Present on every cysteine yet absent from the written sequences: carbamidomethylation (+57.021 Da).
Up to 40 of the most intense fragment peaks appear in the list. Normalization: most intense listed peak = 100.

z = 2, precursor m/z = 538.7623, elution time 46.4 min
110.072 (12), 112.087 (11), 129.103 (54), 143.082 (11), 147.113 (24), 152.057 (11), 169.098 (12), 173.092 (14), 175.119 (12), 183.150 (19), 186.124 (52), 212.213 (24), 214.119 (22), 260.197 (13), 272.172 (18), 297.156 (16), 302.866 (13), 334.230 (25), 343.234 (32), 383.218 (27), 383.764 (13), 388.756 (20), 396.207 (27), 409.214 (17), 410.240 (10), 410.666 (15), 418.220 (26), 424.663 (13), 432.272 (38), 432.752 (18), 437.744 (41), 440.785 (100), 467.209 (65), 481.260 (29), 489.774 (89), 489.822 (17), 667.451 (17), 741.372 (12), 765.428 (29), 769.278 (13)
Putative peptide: NVT[Phospho]LKT[Phospho]IK [99%]
PTMs: phosphorylation on T3 and phosphorylation on T6 | Chemical formula: C41H79N11O18P2 | Precursor mass error: +1.9 ppm | Share of listed intensity explained: 37% | Bond coverage: 3 of 7 | Residues whose order the peaks leave open: N1-V2, T3-T6
Peaks accounted for: 129.10 y1-H2O, 147.11 y1, 186.12 a2, 214.12 b2, 260.20 y2, 297.16 b3-H3PO4, 343.23 y3-H3PO4, 383.22 y6-H3PO4++, 410.24 b4-H3PO4, 432.75 y7-H3PO4++, 489.77 precursor-H3PO4++, 765.43 y6-H3PO4

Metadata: This one is from Homo sapiens. Recorded for this sample: material: brain tissue, entorhinal cortex; clinical group: Alzheimer's disease (Braak stage III-IV); extract: Fe(III)-IMAC phosphopeptide enrichment. Digestion was done with trypsin. Fragment spectra were generated by HCD and measured on Q Exactive HF.